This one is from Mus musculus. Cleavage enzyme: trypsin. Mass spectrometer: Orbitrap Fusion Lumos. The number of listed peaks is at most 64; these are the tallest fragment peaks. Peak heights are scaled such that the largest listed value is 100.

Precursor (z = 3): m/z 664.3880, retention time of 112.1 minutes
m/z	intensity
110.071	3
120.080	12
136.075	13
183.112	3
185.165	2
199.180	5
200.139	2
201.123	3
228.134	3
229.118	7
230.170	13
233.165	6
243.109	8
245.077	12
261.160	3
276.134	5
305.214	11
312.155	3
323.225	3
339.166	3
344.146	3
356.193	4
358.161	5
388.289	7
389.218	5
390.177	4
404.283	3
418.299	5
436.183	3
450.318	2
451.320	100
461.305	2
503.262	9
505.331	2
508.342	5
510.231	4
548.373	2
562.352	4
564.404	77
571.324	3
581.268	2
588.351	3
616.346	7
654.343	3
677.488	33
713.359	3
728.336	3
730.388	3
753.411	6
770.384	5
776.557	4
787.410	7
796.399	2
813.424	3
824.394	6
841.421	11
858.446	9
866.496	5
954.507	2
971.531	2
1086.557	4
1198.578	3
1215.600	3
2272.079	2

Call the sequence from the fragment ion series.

Given a precursor m/z of 664.3880 and a charge of 3+, the neutral mass equals 1990.142 Da.

The y-ion series, read from the C-terminus, with a start of 19.018 (water plus a proton):
y1 451.320: +432.302 = K(+304.21)
y2 564.404: +113.084 = L/I
y3 677.488: +113.084 = L/I
y4 776.557: +99.069 = V
From the last y ion to the whole peptide (MH+): 1214.59 = unidentified residues

b ladder, read from the N-terminal end, beginning with a proton (1.007):
b2 261.160: +260.153 = a gap (could be F + L/I, in either order)
b3 389.218: +128.058 = Q
b4 503.262: +114.044 = N
b5 616.346: +113.084 = L/I
b6 730.388: +114.042 = N
b7 787.410: +57.022 = G
b8 858.446: +71.036 = A
b9 971.531: +113.085 = L/I
b10 1086.557: +115.026 = D
b11 1215.600: +129.043 = E

From these steps alone: {260.153}QNLNGALDEVLLK[+304.2071]. L stands for leucine or isoleucine, which have the same mass.

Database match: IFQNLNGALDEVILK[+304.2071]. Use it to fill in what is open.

The gap of 260.153 is IF, calculated 260.152.
Whole peptide: calculated 1990.142 Da, measured 1990.142.

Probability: 0.99
Peak labels: 451.320 [y1] | 564.404 [y2] | 677.488 [y3] | 776.557 [y4] | 261.160 [b2] | 389.218 [b3] | 503.262 [b4] | 616.346 [b5] | 730.388 [b6] | 787.410 [b7] | 858.446 [b8] | 971.531 [b9] | 1086.557 [b10] | 1215.600 [b11] | 713.359 [b6-NH3] | 770.384 [b7-NH3] | 841.421 [b8-NH3] | 954.507 [b9-NH3] | 1198.578 [b11-NH3] | 233.165 [a2] | 588.351 [a5] | 200.139 [internal NL-CO] | 201.123 [internal LD-CO] | 228.134 [internal NL] | 229.118 [internal LD] | 243.109 [internal QN] | 245.077 [internal DE] | 276.134 [internal FQ] | 344.146 [internal DEV] | 356.193 [internal QNL] | 358.161 [internal LDE] | 390.177 [internal FQN] | 120.080 [imm F] | 305.214 [whole tag]